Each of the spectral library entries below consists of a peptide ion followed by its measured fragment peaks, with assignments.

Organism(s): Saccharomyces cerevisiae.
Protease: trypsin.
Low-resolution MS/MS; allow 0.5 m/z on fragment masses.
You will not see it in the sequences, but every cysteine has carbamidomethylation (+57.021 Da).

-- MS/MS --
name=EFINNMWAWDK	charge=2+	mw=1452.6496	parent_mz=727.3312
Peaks
#1 228.18 / 10.4
#2 249.17 / 24.1 a(2)
#3 254.20 / 18.9
#4 261.20 / 7.7
#5 262.18 / 9.5 y(2)
#6 277.16 / 18.9 b(2)
#7 278.17 / 7.4
#8 278.19 / 8.0
#9 316.15 / 8.0
#10 328.26 / 8.0
#11 372.23 / 23.6 b(3)-H2O
#12 390.24 / 12.0 b(3)
#13 411.22 / 7.1
#14 412.30 / 7.0
#15 417.22 / 7.9
#16 424.21 / 7.3
#17 432.21 / 15.2
#18 435.28 / 11.5
#19 448.26 / 83.8 y(3)
#20 449.26 / 44.1
#21 459.27 / 10.4
#22 486.22 / 7.2 b(4)-H2O
#23 489.29 / 15.3
#24 492.23 / 8.9
#25 504.28 / 10.0 b(4)
#26 504.37 / 7.5
#27 516.78 / 7.4
#28 519.30 / 71.2 y(4)
#29 524.26 / 9.6
#30 530.38 / 9.6
#31 532.77 / 6.9 y(8)^2
#32 548.79 / 8.6
#33 552.73 / 7.1
#34 555.30 / 7.0
#35 566.27 / 13.9
#36 574.86 / 6.9
#37 580.80 / 9.8
#38 581.33 / 8.4
#39 583.28 / 10.7
#40 589.31 / 7.7 y(9)^2
#41 590.32 / 17.6
#42 594.34 / 11.3
#43 594.81 / 6.9
#44 600.26 / 7.3
#45 600.31 / 22.2 b(5)-H2O
#46 601.26 / 9.1
#47 601.32 / 13.2
#48 610.66 / 10.6
#49 613.81 / 9.8
#50 616.28 / 10.9
#51 617.29 / 18.6
#52 619.32 / 8.3
#53 624.41 / 7.3
#54 629.03 / 9.3
#55 629.29 / 9.2
#56 634.04 / 9.8
#57 634.36 / 25.9
#58 634.70 / 9.6
#59 634.71 / 8.6
#60 635.03 / 9.6
#61 635.04 / 8.1
#62 635.71 / 12.6
#63 656.30 / 7.9
#64 659.33 / 9.2
#65 685.79 / 8.6
#66 689.39 / 10.9
#67 702.37 / 7.1
#68 705.37 / 100.0 y(5)
#69 705.86 / 10.2
#70 706.37 / 26.4
#71 709.85 / 9.4
#72 710.36 / 10.2
#73 710.52 / 8.1
#74 710.86 / 7.2
#75 718.38 / 8.2 prec-H2O^2
#76 718.87 / 7.2
#77 731.30 / 8.2
#78 731.36 / 26.5 b(6)-H2O
#79 749.36 / 8.9 b(6)
#80 754.32 / 9.0
#81 771.35 / 9.6
#82 776.52 / 7.5
#83 804.44 / 7.5
#84 834.39 / 7.1
#85 836.41 / 27.6 y(6)
#86 837.41 / 31.8
#87 846.97 / 16.0
#88 932.56 / 15.2
#89 935.54 / 7.6 b(7)
#90 950.46 / 29.8 y(7)
#91 951.46 / 21.9 y(7) iso1
#92 952.45 / 7.4
#93 952.54 / 7.1
#94 953.03 / 7.8
#95 989.45 / 7.8 b(8)-NH3
#96 1035.55 / 8.3
#97 1064.47 / 7.7
#98 1064.50 / 66.7 y(8)
#99 1065.50 / 26.2 y(8) iso1
#100 1066.49 / 7.6
Confidence in the match: near certain, 99%

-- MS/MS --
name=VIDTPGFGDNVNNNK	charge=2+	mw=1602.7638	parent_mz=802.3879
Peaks
#1 207.14 / 3.6
#2 213.20 / 5.0 b(2)
#3 217.13 / 7.6
#4 244.17 / 4.0 y(2)-NH3
#5 248.20 / 5.1
#6 298.18 / 4.0
#7 323.18 / 4.6
#8 328.23 / 17.8 b(3)
#9 329.23 / 13.0
#10 330.21 / 6.1
#11 376.24 / 3.9
#12 384.25 / 13.5
#13 385.26 / 6.3
#14 401.27 / 4.0
#15 401.29 / 9.7 a(4)
#16 402.27 / 5.1
#17 402.28 / 5.2
#18 411.26 / 11.3 b(4)-H2O
#19 429.27 / 100.0 b(4)
#20 430.28 / 21.9 b(4) iso1
#21 431.28 / 5.5
#22 432.21 / 3.7
#23 452.25 / 4.4
#24 472.25 / 4.9 y(4)-NH3
#25 489.28 / 15.7 y(4)
#26 490.28 / 5.0 y(4) iso1
#27 496.25 / 4.5
#28 504.32 / 3.7
#29 518.26 / 4.4
#30 526.33 / 7.0 b(5)
#31 527.62 / 4.1
#32 529.22 / 7.6
#33 541.31 / 4.5
#34 558.26 / 7.5
#35 559.28 / 4.4
#36 566.24 / 6.1
#37 566.34 / 6.7
#38 570.27 / 3.7
#39 588.31 / 96.4 y(5)
#40 588.35 / 5.7
#41 588.82 / 63.0
#42 589.31 / 22.7
#43 603.34 / 4.5
#44 615.29 / 4.6
#45 638.76 / 3.8
#46 638.84 / 19.6 y(12)^2
#47 639.33 / 25.3
#48 639.83 / 8.4
#49 646.86 / 3.9
#50 668.74 / 4.9
#51 674.84 / 4.2
#52 675.84 / 5.0
#53 677.89 / 4.6
#54 687.32 / 4.4
#55 687.34 / 7.0
#56 687.36 / 7.8
#57 692.64 / 4.9
#58 694.32 / 6.1
#59 696.35 / 15.1 y(13)^2
#60 696.85 / 22.9
#61 697.35 / 7.1
#62 697.85 / 3.8
#63 701.37 / 4.3
#64 702.39 / 15.8 y(6)
#65 702.42 / 5.2
#66 713.38 / 4.8
#67 730.38 / 4.5
#68 730.42 / 10.7 b(7)
#69 752.87 / 25.6 y(14)^2
#70 752.89 / 5.1
#71 753.37 / 3.7
#72 753.39 / 8.1
#73 757.90 / 3.8
#74 769.37 / 4.3 b(8)-H2O
#75 770.85 / 4.6
#76 784.92 / 5.2
#77 786.40 / 4.1
#78 793.42 / 15.1 prec-H2O^2
#79 793.91 / 41.1
#80 794.37 / 4.5
#81 794.40 / 5.9
#82 794.42 / 7.6
#83 794.79 / 6.4
#84 794.91 / 5.6
#85 795.42 / 9.3
#86 796.29 / 4.0
#87 804.39 / 6.9
#88 819.40 / 4.5
#89 845.77 / 4.0
#90 846.09 / 5.9
#91 874.44 / 33.0 y(8)
#92 875.44 / 14.3 y(8) iso1
#93 903.44 / 5.4
#94 909.42 / 4.7
#95 916.43 / 4.8
#96 1021.50 / 4.4 y(9)
#97 1158.54 / 4.4 y(11)-NH3
#98 1175.58 / 32.9 y(11)
#99 1176.59 / 24.6 y(11) iso1
#100 1177.59 / 6.7
Confidence in the match: near certain, 99%

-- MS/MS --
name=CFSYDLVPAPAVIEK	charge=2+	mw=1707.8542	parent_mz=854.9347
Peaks
#1 223.14 / 3.0
#2 241.22 / 2.7
#3 263.13 / 3.6
#4 280.15 / 12.6 a(2)
#5 308.15 / 18.1 b(2)
#6 366.17 / 4.9
#7 377.17 / 9.4 b(3)-H2O
#8 380.20 / 2.4
#9 381.29 / 4.5
#10 389.28 / 8.9 y(3)
#11 395.18 / 11.1 b(3)
#12 396.12 / 4.3
#13 396.18 / 7.5
#14 397.18 / 6.8
#15 401.28 / 2.7
#16 408.31 / 3.4
#17 416.26 / 2.3
#18 434.24 / 1.9
#19 463.25 / 3.0
#20 477.22 / 2.6
#21 479.26 / 2.4
#22 488.34 / 1.9 y(4)
#23 496.24 / 2.0
#24 499.29 / 2.3
#25 513.23 / 2.4
#26 513.24 / 2.5
#27 526.20 / 2.1
#28 530.25 / 5.1 a(4)
#29 530.26 / 3.4
#30 536.26 / 3.3
#31 540.23 / 10.0 b(4)-H2O
#32 549.38 / 8.8
#33 551.32 / 2.4
#34 558.24 / 2.7 b(4)
#35 560.31 / 5.3
#36 564.32 / 1.9
#37 573.16 / 2.3
#38 578.31 / 5.9
#39 578.33 / 2.2
#40 579.31 / 2.0
#41 582.26 / 2.2
#42 589.30 / 2.1
#43 623.29 / 3.4
#44 623.79 / 2.7
#45 643.42 / 2.3
#46 656.25 / 2.4
#47 656.43 / 19.2 y(6)
#48 657.26 / 2.9 y(6) iso1
#49 657.43 / 4.7
#50 673.26 / 21.6 b(5)
#51 674.27 / 11.5 b(5) iso1
#52 677.28 / 2.0
#53 677.33 / 3.0
#54 696.35 / 3.1
#55 722.36 / 3.3
#56 724.37 / 2.7
#57 727.47 / 5.4 y(7)
#58 728.47 / 5.1
#59 729.55 / 2.4
#60 734.94 / 2.4
#61 735.96 / 2.7
#62 738.36 / 2.1
#63 746.93 / 2.1
#64 749.34 / 2.3
#65 758.35 / 9.8 a(6)
#66 759.34 / 4.7
#67 759.36 / 2.4
#68 768.34 / 9.1 b(6)-H2O
#69 769.33 / 5.6
#70 772.41 / 2.0
#71 786.35 / 20.0 b(6)
#72 786.50 / 2.0
#73 787.35 / 7.7
#74 788.35 / 2.6
#75 788.36 / 2.2
#76 795.87 / 2.5
#77 809.40 / 3.2
#78 822.37 / 2.6
#79 824.47 / 2.0
#80 824.52 / 100.0 y(8)
#81 825.49 / 2.1 y(8) iso1
#82 825.52 / 51.5
#83 825.97 / 2.3
#84 826.53 / 15.5
#85 827.51 / 3.4
#86 847.46 / 3.9
#87 857.40 / 3.3
#88 857.42 / 7.1 a(7)
#89 857.54 / 3.1
#90 885.42 / 30.8 b(7)
#91 886.41 / 6.6 b(7) iso1
#92 887.42 / 2.6
#93 911.89 / 2.7
#94 923.59 / 9.8 y(9)
#95 924.59 / 7.0 y(9) iso1
#96 925.59 / 6.4
#97 1036.67 / 2.9 y(10)
#98 1037.69 / 4.9
#99 1053.52 / 2.0 b(9)
#100 1152.70 / 2.1
Confidence in the match: near certain, 99%

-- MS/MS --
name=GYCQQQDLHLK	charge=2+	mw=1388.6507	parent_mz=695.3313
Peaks
#1 260.11 / 8.1 y(2)
#2 273.11 / 8.6
#3 281.17 / 12.3
#4 289.14 / 8.9
#5 381.16 / 63.8 b(3)
#6 382.65 / 6.9
#7 389.20 / 9.5
#8 397.30 / 23.6 y(3)
#9 398.18 / 11.8
#10 398.30 / 23.6
#11 400.20 / 6.8
#12 411.20 / 6.7
#13 415.19 / 7.2
#14 417.19 / 11.3
#15 419.23 / 13.9
#16 425.22 / 8.2
#17 436.28 / 6.6
#18 447.23 / 7.1
#19 455.74 / 16.8
#20 487.80 / 8.2
#21 496.81 / 11.6
#22 497.31 / 15.9
#23 503.77 / 11.9
#24 505.81 / 9.1
#25 509.20 / 13.6 b(4)
#26 509.22 / 11.6
#27 510.38 / 28.7 y(4)
#28 511.38 / 8.7 y(4) iso1
#29 515.27 / 8.5
#30 520.31 / 8.8
#31 522.31 / 8.0
#32 528.23 / 6.6
#33 554.32 / 11.4
#34 557.27 / 7.6
#35 557.81 / 7.8
#36 559.78 / 11.8
#37 565.80 / 8.5
#38 567.77 / 7.9
#39 576.81 / 15.2
#40 577.32 / 30.5
#41 579.36 / 9.2
#42 581.26 / 7.2
#43 582.76 / 10.5
#44 585.33 / 100.0 y(9)^2
#45 585.34 / 16.3
#46 585.83 / 46.8
#47 586.31 / 17.2
#48 586.33 / 48.4
#49 586.83 / 15.8
#50 599.22 / 10.0
#51 605.31 / 6.8
#52 607.33 / 12.3
#53 620.25 / 7.4 b(5)-NH3
#54 622.30 / 8.6
#55 624.83 / 9.0
#56 625.36 / 6.7
#57 625.40 / 35.4 y(5)
#58 626.25 / 6.6 y(5) iso1
#59 626.40 / 8.8
#60 626.41 / 16.3
#61 626.85 / 9.5
#62 627.41 / 10.6
#63 631.33 / 10.2
#64 637.28 / 10.0 b(5)
#65 641.33 / 7.0
#66 641.85 / 7.3
#67 653.81 / 9.5
#68 654.28 / 8.2
#69 666.85 / 12.2 y(10)^2
#70 667.54 / 7.0
#71 670.34 / 7.6
#72 670.43 / 7.8
#73 671.85 / 12.1
#74 686.84 / 14.4
#75 686.85 / 18.5
#76 687.00 / 8.5
#77 687.36 / 35.2
#78 687.39 / 9.6
#79 687.86 / 14.5
#80 687.87 / 12.0
#81 717.37 / 8.2
#82 736.43 / 6.8 y(6)-NH3
#83 753.42 / 7.2
#84 753.46 / 37.5 y(6)
#85 754.46 / 20.8 y(6) iso1
#86 766.34 / 10.9
#87 767.34 / 7.5
#88 773.40 / 7.0
#89 847.48 / 9.0
#90 863.35 / 7.3 b(7)-NH3
#91 863.47 / 8.8
#92 864.51 / 15.0 y(7)-NH3
#93 865.49 / 6.6 y(7)-NH3 iso1
#94 876.35 / 12.6
#95 881.52 / 25.5 y(7)
#96 882.52 / 23.2
#97 992.56 / 8.8 y(8)-NH3
#98 1009.58 / 17.6 y(8)
#99 1010.59 / 35.3
#100 1169.61 / 8.7 y(9)
Confidence in the match: near certain, 99%

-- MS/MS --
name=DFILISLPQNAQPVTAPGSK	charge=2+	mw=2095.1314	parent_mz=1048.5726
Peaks
#1 263.15 / 15.1 b(2)
#2 264.15 / 3.0
#3 314.25 / 2.7
#4 331.21 / 2.8
#5 348.23 / 4.5 a(3)
#6 365.23 / 3.3
#7 376.23 / 51.0 b(3)
#8 377.23 / 19.2
#9 378.00 / 2.7
#10 382.31 / 4.5
#11 388.26 / 84.9 y(4)
#12 389.26 / 20.8 y(4) iso1
#13 409.32 / 9.0
#14 418.21 / 3.8
#15 424.25 / 4.1
#16 427.33 / 5.0
#17 441.35 / 2.8 y(5)-H2O
#18 459.30 / 33.0 y(5)
#19 460.29 / 7.0 y(5) iso1
#20 460.45 / 3.0
#21 461.32 / 8.1 a(4)
#22 463.26 / 4.5
#23 488.36 / 4.2
#24 489.31 / 93.1 b(4)
#25 490.31 / 34.1 b(4) iso1
#26 491.32 / 7.1
#27 531.34 / 2.9
#28 539.30 / 15.0
#29 540.30 / 5.1
#30 540.32 / 2.7
#31 558.33 / 55.6
#32 559.34 / 13.0
#33 560.32 / 4.2
#34 560.35 / 39.2 y(6)
#35 574.40 / 14.2 a(5)
#36 575.40 / 4.6
#37 576.34 / 9.8
#38 602.39 / 100.0 b(5)
#39 603.39 / 22.2 b(5) iso1
#40 604.40 / 9.8
#41 643.42 / 4.7
#42 647.88 / 13.9 y(13)^2
#43 649.40 / 2.7
#44 652.38 / 3.1
#45 661.41 / 3.1 a(6)
#46 663.44 / 2.8
#47 671.38 / 9.1
#48 671.41 / 99.7 b(6)-H2O
#49 672.38 / 3.2
#50 672.42 / 42.8
#51 673.41 / 5.9
#52 674.43 / 2.7
#53 686.29 / 3.3
#54 689.40 / 3.5
#55 689.42 / 44.3 b(6)
#56 690.42 / 6.8 b(6) iso1
#57 690.43 / 7.4
#58 701.35 / 3.2
#59 704.42 / 6.6 y(14)^2
#60 704.92 / 2.7
#61 704.93 / 10.0
#62 707.42 / 2.8
#63 734.95 / 2.9
#64 735.41 / 4.7
#65 739.40 / 3.2
#66 747.94 / 3.0 y(15)^2
#67 748.43 / 5.1
#68 756.44 / 8.5
#69 756.46 / 53.1 y(8)
#70 757.46 / 22.8 y(8) iso1
#71 758.46 / 5.8
#72 758.48 / 3.0
#73 784.50 / 66.5 b(7)-H2O
#74 785.50 / 55.1
#75 786.50 / 7.9
#76 786.96 / 2.7
#77 802.50 / 18.9 b(7)
#78 803.51 / 14.0
#79 804.47 / 5.5
#80 804.52 / 4.8
#81 804.97 / 10.9
#82 861.00 / 2.9
#83 861.01 / 11.7 y(17)^2
#84 862.02 / 2.8
#85 884.51 / 10.4 y(9)
#86 885.52 / 7.1 y(9) iso1
#87 889.49 / 2.7
#88 910.51 / 2.8
#89 928.53 / 3.7
#90 955.54 / 3.1 y(10)
#91 956.56 / 4.7
#92 1040.09 / 3.1
#93 1040.60 / 9.2
#94 1041.60 / 2.9
#95 1069.61 / 4.2 y(11)
#96 1070.60 / 3.6 y(11) iso1
#97 1138.63 / 2.9
#98 1294.71 / 42.4 y(13)
#99 1295.72 / 15.0 y(13) iso1
#100 1494.83 / 2.8 y(15)
Confidence in the match: near certain, 99%